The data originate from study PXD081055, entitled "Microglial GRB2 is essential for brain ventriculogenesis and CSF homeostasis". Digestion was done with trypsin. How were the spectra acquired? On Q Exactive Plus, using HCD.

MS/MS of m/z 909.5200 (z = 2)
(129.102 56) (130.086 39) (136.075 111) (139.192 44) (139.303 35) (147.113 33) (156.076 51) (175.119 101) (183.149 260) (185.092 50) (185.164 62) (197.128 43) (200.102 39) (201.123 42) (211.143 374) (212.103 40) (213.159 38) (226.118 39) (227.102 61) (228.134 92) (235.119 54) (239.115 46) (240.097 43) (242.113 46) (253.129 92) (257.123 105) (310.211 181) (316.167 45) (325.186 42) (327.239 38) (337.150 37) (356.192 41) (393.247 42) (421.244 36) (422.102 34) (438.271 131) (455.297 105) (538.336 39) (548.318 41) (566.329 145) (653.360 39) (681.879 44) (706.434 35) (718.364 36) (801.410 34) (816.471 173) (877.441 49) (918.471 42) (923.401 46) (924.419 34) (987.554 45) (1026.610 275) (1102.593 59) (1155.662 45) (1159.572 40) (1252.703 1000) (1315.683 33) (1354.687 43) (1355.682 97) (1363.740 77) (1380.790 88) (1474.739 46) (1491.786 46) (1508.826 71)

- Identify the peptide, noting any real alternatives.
  PLVQQPEPLPVQVAFR
ID confidence: 99%
Runners-up: none

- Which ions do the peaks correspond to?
  175.119 (y1+) | 183.149 (a2+) | 185.164 (internal-LV-CO) | 197.128 (internal-PV) | 211.143 (b2+) | 213.159 (internal-LV) | 226.118 (internal-QP) | 227.102 (internal-PE) | 228.134 (internal-VQ) | 257.123 (internal-QQ) | 310.211 (b3+) | 325.186 (internal-PVQ) | 356.192 (internal-VQQ) | 421.244 (b4-NH3+) | 438.271 (b4+) | 538.336 (a5+) | 548.318 (b5-H2O+) | 566.329 (b5+) | 681.879 (y12-H2O++) | 816.471 (y7+) | 1026.610 (y9+) | 1155.662 (y10+) | 1252.703 (y11+) | 1363.740 (y12-NH3+) | 1491.786 (y13-NH3+) | 1508.826 (y13+)

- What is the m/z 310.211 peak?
  The ion b3+ accounts for m/z 310.211: the first 3 residues (PLV), charge 1+.

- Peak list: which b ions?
  b2, b3, b4 and b5.